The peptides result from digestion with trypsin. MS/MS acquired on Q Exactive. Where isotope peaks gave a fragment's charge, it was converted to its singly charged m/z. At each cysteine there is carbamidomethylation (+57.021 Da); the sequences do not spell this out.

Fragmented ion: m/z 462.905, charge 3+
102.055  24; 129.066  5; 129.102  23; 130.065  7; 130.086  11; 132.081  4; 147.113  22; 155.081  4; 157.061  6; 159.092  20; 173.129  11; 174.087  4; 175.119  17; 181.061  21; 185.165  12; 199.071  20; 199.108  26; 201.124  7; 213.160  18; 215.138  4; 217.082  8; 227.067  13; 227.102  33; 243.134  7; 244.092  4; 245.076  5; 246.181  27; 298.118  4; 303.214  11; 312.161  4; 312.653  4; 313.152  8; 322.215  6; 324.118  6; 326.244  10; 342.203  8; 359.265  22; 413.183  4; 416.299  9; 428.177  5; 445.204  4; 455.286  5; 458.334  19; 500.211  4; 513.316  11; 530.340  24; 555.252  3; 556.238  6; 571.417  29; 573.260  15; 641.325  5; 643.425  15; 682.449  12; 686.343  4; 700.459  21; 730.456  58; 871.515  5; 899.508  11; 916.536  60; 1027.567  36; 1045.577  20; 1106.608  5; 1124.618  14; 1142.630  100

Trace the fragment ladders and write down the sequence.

Since the precursor at m/z 462.905 has charge 3+, its neutral mass is 1385.693 Da.

The y ions, taken from the C-terminus, build up from water plus a proton (19.018):
y1 175.119: +156.101 = R
y2 303.214: +128.095 = K
y3 416.299: +113.085 = L/I
y4 530.340: +114.041 = N
y5 643.425: +113.085 = L/I
y6 730.456: +87.031 = S
y7 916.536: +186.080 = W
y8 1045.577: +129.041 = E
y9 1142.630: +97.053 = P
Subtract the last y ion from the whole peptide (MH+): 244.07 = tentatively D + E, or M(+15.99) + P, order unknown

Sequence with mass gaps: [gap 244.07]PEWSLNLKR. Each L may be isoleucine.

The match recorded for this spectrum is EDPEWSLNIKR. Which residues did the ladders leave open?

Gap 244.07 -> ED (244.070)
Whole peptide: calculated 1385.694 Da, measured 1385.693.

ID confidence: secure
Annotated peaks:
102.055: a1
159.092: immonium W
173.129: internal SL-CO
175.119: y1
199.108: internal PE-CO
201.124: internal SL
217.082: a2
227.067: b2-H2O
227.102: internal PE
245.076: b2
303.214: y2
322.215: y5 2+
324.118: b3-H2O
413.183: internal PEW
416.299: y3
500.211: internal PEWS
513.316: y4-NH3
530.340: y4
643.425: y5
730.456: y6
899.508: y7-NH3
916.536: y7
1027.567: y8-H2O
1045.577: y8
1124.618: y9-H2O
1142.630: y9